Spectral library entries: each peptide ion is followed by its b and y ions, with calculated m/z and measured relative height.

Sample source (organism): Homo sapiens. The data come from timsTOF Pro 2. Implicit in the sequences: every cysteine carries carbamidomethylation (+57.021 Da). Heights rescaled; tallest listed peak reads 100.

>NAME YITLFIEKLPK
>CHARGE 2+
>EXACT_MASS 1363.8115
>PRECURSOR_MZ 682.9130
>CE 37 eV
MZ & norm. int. & label \\
244.166 & 75 & y2+ \\
277.155 & 77 & b2+ \\
357.250 & 44 & y3+ \\
378.202 & 96 & b3+ \\
485.345 & 67 & y4+ \\
491.286 & 75 & b4+ \\
614.387 & 69 & y5+ \\
638.355 & 100 & b5+ \\
727.471 & 48 & y6+ \\
751.439 & 74 & b6+ \\
874.540 & 73 & y7+ \\
987.624 & 38 & y8+ \\
1008.576 & 55 & b8+ \\
1088.671 & 42 & y9+ \\
1121.661 & 59 & b9+ \\

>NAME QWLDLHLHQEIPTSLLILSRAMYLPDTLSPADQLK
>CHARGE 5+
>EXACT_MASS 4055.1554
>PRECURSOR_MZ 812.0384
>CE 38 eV
MZ & norm. int. & label \\
336.190 & 77 & y6++ \\
503.282 & 33 & y4+ \\
543.256 & 33 & b4+ \\
574.320 & 27 & y5+ \\
592.812 & 63 & y11++ \\
650.825 & 82 & b10++ \\
671.372 & 41 & y6+ \\
707.367 & 100 & b11++ \\
758.404 & 59 & y7+ \\
793.399 & 28 & b6+ \\
806.418 & 25 & b13++ \\
849.934 & 44 & b14++ \\
871.488 & 66 & y8+ \\
906.476 & 29 & b15++ \\
953.491 & 56 & y17++ \\
963.018 & 59 & b16++ \\
972.536 & 38 & y9+ \\
1019.560 & 56 & b17++ \\
1076.102 & 39 & b18++ \\
1087.563 & 13 & y10+ \\
1119.618 & 20 & b19++ \\
1184.616 & 21 & y11+ \\
1233.187 & 49 & b21++ \\
1298.707 & 47 & b22++ \\
1436.781 & 35 & b24++ \\

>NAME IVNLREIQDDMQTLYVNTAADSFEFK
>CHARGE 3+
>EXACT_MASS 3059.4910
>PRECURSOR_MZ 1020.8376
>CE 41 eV
MZ & norm. int. & label \\
294.181 & 63 & y2+ \\
327.203 & 19 & b3+ \\
423.224 & 39 & y3+ \\
570.292 & 31 & y4+ \\
598.817 & 57 & b10++ \\
614.796 & 35 & y11++ \\
657.324 & 6 & y5+ \\
664.337 & 46 & b11++ \\
696.328 & 69 & y12++ \\
725.430 & 21 & b6+ \\
728.367 & 44 & b12++ \\
772.351 & 67 & y6+ \\
778.891 & 25 & b13++ \\
835.433 & 45 & b14++ \\
838.515 & 37 & b7+ \\
843.388 & 45 & y7+ \\
867.423 & 65 & y15++ \\
914.425 & 61 & y8+ \\
916.964 & 66 & b15++ \\
966.498 & 100 & b16++ \\
966.573 & 43 & b8+ \\
1015.473 & 27 & y9+ \\
1023.520 & 37 & b17++ \\
1074.044 & 43 & b18++ \\
1081.600 & 26 & b9+ \\
1129.516 & 55 & y10+ \\
1196.627 & 32 & b10+ \\
1228.584 & 34 & y11+ \\
1327.667 & 24 & b11+ \\
1391.648 & 42 & y12+ \\
1455.726 & 6 & b12+ \\
1504.732 & 9 & y13+ \\

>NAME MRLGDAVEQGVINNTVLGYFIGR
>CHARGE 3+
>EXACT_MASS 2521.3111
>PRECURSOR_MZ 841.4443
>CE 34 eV
MZ & norm. int. & label \\
232.140 & 33 & y2+ \\
345.224 & 15 & y3+ \\
401.233 & 32 & b3+ \\
492.293 & 29 & y4+ \\
513.293 & 19 & y9++ \\
529.258 & 50 & b10++ \\
570.314 & 22 & y10++ \\
573.281 & 20 & b5+ \\
578.793 & 62 & b11++ \\
627.336 & 41 & y11++ \\
635.335 & 30 & b12++ \\
644.318 & 27 & b6+ \\
655.356 & 12 & y5+ \\
692.356 & 14 & b13++ \\
712.378 & 100 & y6+ \\
743.387 & 22 & b7+ \\
749.378 & 12 & b14++ \\
799.901 & 65 & b15++ \\
825.462 & 58 & y7+ \\
825.952 & 20 & y15++ \\
849.436 & 26 & b16++ \\
872.429 & 20 & b8+ \\
890.473 & 25 & y16++ \\
905.978 & 38 & b17++ \\
924.530 & 13 & y8+ \\
934.488 & 39 & b18++ \\
975.526 & 6 & y18++ \\
1000.488 & 13 & b9+ \\
1016.020 & 26 & b19++ \\
1025.578 & 27 & y9+ \\
1057.510 & 26 & b10+ \\
1089.554 & 23 & b20++ \\
1139.621 & 6 & y10+ \\
1146.096 & 23 & b21++ \\
1156.578 & 7 & b11+ \\
1253.664 & 20 & y11+ \\
1269.662 & 20 & b12+ \\
1366.748 & 7 & y12+ \\
1522.838 & 7 & y14+ \\
1598.796 & 14 & b15+ \\

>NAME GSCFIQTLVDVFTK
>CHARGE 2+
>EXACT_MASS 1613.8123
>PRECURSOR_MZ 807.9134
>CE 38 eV
MZ & norm. int. & label \\
395.229 & 29 & y3+ \\
452.160 & 56 & b4+ \\
494.297 & 33 & y4+ \\
565.244 & 22 & b5+ \\
609.324 & 23 & y5+ \\
693.302 & 23 & b6+ \\
708.393 & 73 & y6+ \\
794.350 & 14 & b7+ \\
821.477 & 68 & y7+ \\
907.434 & 33 & b8+ \\
922.524 & 62 & y8+ \\
1006.503 & 29 & b9+ \\
1050.583 & 100 & y9+ \\
1163.667 & 49 & y10+ \\
1310.735 & 19 & y11+ \\

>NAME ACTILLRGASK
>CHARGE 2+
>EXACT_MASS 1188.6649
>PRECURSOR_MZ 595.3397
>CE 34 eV
MZ & norm. int. & label \\
232.075 & 16 & b2+ \\
234.145 & 8 & y2+ \\
305.182 & 12 & y3+ \\
333.123 & 48 & b3+ \\
362.203 & 29 & y4+ \\
446.207 & 8 & b4+ \\
518.305 & 49 & y5+ \\
559.291 & 9 & b5+ \\
631.389 & 50 & y6+ \\
672.375 & 11 & b6+ \\
744.473 & 99 & y7+ \\
828.476 & 6 & b7+ \\
857.557 & 71 & y8+ \\
885.497 & 2 & b8+ \\
956.535 & 10 & b9+ \\
958.604 & 100 & y9+ \\
1043.567 & 21 & b10+ \\
1118.635 & 5 & y10+ \\

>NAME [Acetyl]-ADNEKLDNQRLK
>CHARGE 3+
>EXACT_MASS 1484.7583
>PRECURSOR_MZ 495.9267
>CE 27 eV
MZ & norm. int. & label \\
416.298 & 33 & y3+ \\
443.759 & 29 & y7++ \\
472.167 & 25 & b4+ \\
507.806 & 53 & y8++ \\
544.357 & 33 & y4+ \\
572.328 & 100 & y9++ \\
629.349 & 52 & y10++ \\
658.399 & 34 & y5+ \\
670.334 & 49 & b11++ \\
686.863 & 93 & y11++ \\
713.346 & 37 & b6+ \\
773.426 & 29 & y6+ \\
828.373 & 19 & b7+ \\
886.510 & 30 & y7+ \\
1014.605 & 30 & y8+ \\
1143.648 & 12 & y9+ \\

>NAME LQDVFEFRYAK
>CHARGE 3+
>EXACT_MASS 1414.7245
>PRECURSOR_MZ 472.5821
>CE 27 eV
MZ & norm. int. & label \\
342.695 & 57 & y5++ \\
357.177 & 37 & b3+ \\
381.213 & 11 & y3+ \\
480.751 & 81 & y7++ \\
530.285 & 98 & y8++ \\
537.314 & 67 & y4+ \\
587.798 & 70 & y9++ \\
635.317 & 33 & b10++ \\
651.828 & 91 & y10++ \\
684.383 & 55 & y5+ \\
813.425 & 100 & y6+ \\
960.494 & 96 & y7+ \\
1059.562 & 56 & y8+ \\
1174.589 & 22 & y9+ \\

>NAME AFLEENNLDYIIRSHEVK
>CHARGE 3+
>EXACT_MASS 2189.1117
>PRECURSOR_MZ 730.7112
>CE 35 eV
MZ & norm. int. & label \\
219.113 & 54 & b2+ \\
332.197 & 68 & b3+ \\
375.224 & 35 & y3+ \\
434.754 & 53 & y7++ \\
461.239 & 22 & b4+ \\
491.296 & 64 & y8++ \\
572.827 & 40 & y9++ \\
590.282 & 33 & b5+ \\
599.315 & 44 & y5+ \\
630.341 & 36 & y10++ \\
686.883 & 54 & y11++ \\
743.904 & 52 & y12++ \\
755.416 & 23 & y6+ \\
800.926 & 48 & y13++ \\
865.447 & 45 & y14++ \\
868.500 & 27 & y7+ \\
929.968 & 40 & y15++ \\
931.452 & 25 & b8+ \\
972.976 & 44 & b16++ \\
981.584 & 18 & y8+ \\
986.510 & 100 & y16++ \\
1060.045 & 35 & y17++ \\
1144.647 & 33 & y9+ \\
1259.674 & 25 & y10+ \\

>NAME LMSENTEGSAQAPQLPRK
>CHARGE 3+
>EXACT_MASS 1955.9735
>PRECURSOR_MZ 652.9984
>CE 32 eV
MZ & norm. int. & label \\
400.267 & 74 & y3+ \\
513.351 & 94 & y4+ \\
676.297 & 46 & b6+ \\
691.873 & 85 & y13++ \\
738.462 & 80 & y6+ \\
748.894 & 100 & y14++ \\
805.340 & 66 & b7+ \\
809.499 & 22 & y7+ \\
813.416 & 84 & y15++ \\
856.932 & 78 & y16++ \\
862.361 & 45 & b8+ \\
937.558 & 64 & y8+ \\
1008.595 & 58 & y9+ \\
1148.489 & 66 & b11+ \\

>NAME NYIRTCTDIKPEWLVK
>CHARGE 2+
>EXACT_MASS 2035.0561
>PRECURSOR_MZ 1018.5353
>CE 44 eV
MZ & norm. int. & label \\
246.181 & 47 & y2+ \\
771.440 & 58 & y6+ \\
909.425 & 64 & b7+ \\
1012.619 & 100 & y8+ \\
1137.536 & 79 & b9+ \\

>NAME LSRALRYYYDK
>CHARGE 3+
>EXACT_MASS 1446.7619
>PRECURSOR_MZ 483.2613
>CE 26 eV
MZ & norm. int. & label \\
349.227 & 18 & b6++ \\
425.203 & 12 & y3+ \\
430.759 & 16 & b7++ \\
512.290 & 35 & b8++ \\
541.346 & 12 & b5+ \\
546.280 & 15 & y8++ \\
593.822 & 21 & b9++ \\
651.336 & 100 & b10++ \\
667.846 & 20 & y10++ \\
751.330 & 15 & y5+ \\
1020.515 & 5 & y7+ \\
1023.573 & 14 & b8+ \\
1186.637 & 14 & b9+ \\

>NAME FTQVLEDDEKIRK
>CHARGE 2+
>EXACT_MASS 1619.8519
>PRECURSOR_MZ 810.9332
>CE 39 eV
MZ & norm. int. & label \\
377.182 & 69 & b3+ \\
416.298 & 96 & y3+ \\
476.250 & 85 & b4+ \\
833.404 & 100 & b7+ \\
903.489 & 63 & y7+ \\
1032.532 & 67 & y8+ \\